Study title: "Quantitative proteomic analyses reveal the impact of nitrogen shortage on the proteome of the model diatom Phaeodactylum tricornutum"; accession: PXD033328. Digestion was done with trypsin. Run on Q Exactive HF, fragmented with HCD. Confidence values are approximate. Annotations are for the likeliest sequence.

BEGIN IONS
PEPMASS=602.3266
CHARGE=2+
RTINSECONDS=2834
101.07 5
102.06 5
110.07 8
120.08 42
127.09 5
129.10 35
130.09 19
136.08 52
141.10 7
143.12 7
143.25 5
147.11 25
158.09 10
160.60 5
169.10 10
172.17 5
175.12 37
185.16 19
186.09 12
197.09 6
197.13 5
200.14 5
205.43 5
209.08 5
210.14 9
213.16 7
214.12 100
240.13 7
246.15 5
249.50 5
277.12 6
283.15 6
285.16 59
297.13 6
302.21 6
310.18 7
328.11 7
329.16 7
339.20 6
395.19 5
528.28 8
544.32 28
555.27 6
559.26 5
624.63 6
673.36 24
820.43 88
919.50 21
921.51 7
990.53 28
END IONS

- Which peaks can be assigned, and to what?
  y1 +R	175.12
y2 +A	246.15
y5 +ANL	544.32
y6 +E	673.36
y7 +F	820.43
y8 +V	919.50
y9 +A	990.53
b2 +VN	214.12
b3 +A	285.16
y1-NH3	158.09
b2-NH3	197.09
int NA	186.09
int FE	277.12
imm. E	102.06
imm. F	120.08

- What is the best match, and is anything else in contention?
  VNAVFEANLAR - confident

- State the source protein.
  Arf-GAP domain-containing protein (PHATRDRAFT_21791, B7G4D3), residues 96 to 106.